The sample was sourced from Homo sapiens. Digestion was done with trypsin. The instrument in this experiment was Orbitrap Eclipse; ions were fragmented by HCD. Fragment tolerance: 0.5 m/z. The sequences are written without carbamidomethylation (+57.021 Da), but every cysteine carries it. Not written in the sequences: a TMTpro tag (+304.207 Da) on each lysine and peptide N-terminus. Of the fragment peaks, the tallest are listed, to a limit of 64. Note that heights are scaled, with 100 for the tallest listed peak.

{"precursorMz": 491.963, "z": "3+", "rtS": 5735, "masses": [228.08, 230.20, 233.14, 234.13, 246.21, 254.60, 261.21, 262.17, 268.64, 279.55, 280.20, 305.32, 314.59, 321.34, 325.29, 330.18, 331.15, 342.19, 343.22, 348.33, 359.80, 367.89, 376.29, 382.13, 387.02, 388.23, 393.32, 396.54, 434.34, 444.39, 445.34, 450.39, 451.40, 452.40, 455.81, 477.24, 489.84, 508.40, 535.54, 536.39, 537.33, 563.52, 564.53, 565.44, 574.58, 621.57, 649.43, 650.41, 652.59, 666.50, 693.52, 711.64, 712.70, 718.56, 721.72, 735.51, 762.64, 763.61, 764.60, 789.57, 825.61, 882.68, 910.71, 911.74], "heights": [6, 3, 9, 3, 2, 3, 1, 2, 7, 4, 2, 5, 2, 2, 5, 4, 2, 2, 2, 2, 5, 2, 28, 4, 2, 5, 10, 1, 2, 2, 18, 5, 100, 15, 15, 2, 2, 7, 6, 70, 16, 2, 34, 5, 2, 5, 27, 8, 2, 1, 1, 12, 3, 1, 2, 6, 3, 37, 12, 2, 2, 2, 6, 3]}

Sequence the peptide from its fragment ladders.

The 3+ precursor ion, m/z 491.963, has neutral mass 1472.867 Da.

Beginning at water plus a proton (19.018), read the y ions from the C-terminus:
y1 451.40: +432.38 = K(+304.21)
y2 564.53: +113.13 = L/I
y3 711.64: +147.11 = F
Whole peptide (MH+) minus the last y ion: 762.23 = a gap that this step does not resolve

b-ion series, N-terminus onward, starting at 1.007 (a proton):
b1 376.29: +375.28 = A with the terminal +304.21
b2 536.39: +160.10 = C(+57.02)
b3 649.43: +113.04 = L/I
b4 763.61: +114.18 = N
b5 910.71: +147.10 = F
Interval from the last b ion to the full peptide (MH+ less H2O): 545.15 = tentatively K(+304.21) + L/I, order unknown

The peptide comes out as ACLNFLK, calculated mass 1472.867 Da. Telling L from I takes more than these masses.

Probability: 99%
Peaks accounted for: 451.40: y(1) | 564.53: y(2) | 711.64: y(3) | 376.29: b(1) | 536.39: b(2) | 649.43: b(3) | 763.61: b(4) | 910.71: b(5) | 455.81: b(5)^2 | 348.33: a(1) | 508.40: a(2) | 621.57: a(3) | 452.40: y(1) 13C | 537.33: b(2) 13C | 565.44: y(2) 13C | 650.41: b(3) 13C | 712.70: y(3) 13C | 764.60: b(4) 13C | 911.74: b(5) 13C